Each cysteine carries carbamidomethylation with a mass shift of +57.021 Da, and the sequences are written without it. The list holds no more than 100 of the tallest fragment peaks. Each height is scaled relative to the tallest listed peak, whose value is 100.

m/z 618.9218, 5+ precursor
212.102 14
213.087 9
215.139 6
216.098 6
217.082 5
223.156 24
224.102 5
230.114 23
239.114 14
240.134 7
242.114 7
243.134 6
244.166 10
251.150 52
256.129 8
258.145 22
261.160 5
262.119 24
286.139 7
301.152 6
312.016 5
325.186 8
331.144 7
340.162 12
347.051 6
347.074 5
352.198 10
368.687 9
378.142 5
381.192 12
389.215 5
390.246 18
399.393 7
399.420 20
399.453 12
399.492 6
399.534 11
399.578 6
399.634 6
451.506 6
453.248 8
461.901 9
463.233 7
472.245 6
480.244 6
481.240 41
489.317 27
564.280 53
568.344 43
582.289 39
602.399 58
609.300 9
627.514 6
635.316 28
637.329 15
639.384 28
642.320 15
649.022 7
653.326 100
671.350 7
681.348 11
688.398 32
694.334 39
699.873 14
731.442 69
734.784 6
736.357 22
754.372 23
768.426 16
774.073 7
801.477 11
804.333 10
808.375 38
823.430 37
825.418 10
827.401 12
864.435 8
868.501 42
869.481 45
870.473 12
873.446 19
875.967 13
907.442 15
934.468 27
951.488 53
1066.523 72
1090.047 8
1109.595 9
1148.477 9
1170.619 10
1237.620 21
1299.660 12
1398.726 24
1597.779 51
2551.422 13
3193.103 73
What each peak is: 223.156 is a2, 251.150 is b2, 301.152 is internal-ATQ, 340.162 is internal-TTH, 352.198 is b3, 368.687 is b7-H2O++, 390.246 is y3, 453.248 is a4, 463.233 is b4-H2O, 481.240 is b4, 489.317 is y4, 564.280 is b5-H2O, 582.289 is b5, 602.399 is y5, 635.316 is b6-H2O, 653.326 is b6, 699.873 is y12++, 731.442 is y6, 736.357 is b7-H2O, 754.372 is b7, 868.501 is y7, 1170.619 is y10, 1299.660 is y11, 1398.726 is y12
Rank 1: HLTETATQATSVTTHIVESSQHEIVSKR 0.99
Mods: none; Elemental formula: C130H216N40O47; Error: -0.5 ppm; Matched intensity: 38%; Backbone bonds with an ion: 14 of 27; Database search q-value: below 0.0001; Protein match: RRM domain-containing protein (A0A5K4F3L3); Residues: 19-46; Taxon: Schistosoma mansoni; Measured neutral mass: 3089.573 Da
Probable second peptide in the scan: GLCVNPMQYR [z=2] - 331.144 is b3, 694.334 is y5, 808.375 is y6, 907.442 is y7

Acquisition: The sample was prepared from Schistosoma mansoni. Recorded for this sample: material: esophageal fragment; time: adult, 45 days after mouse infection. The proteins underwent trypsin digestion.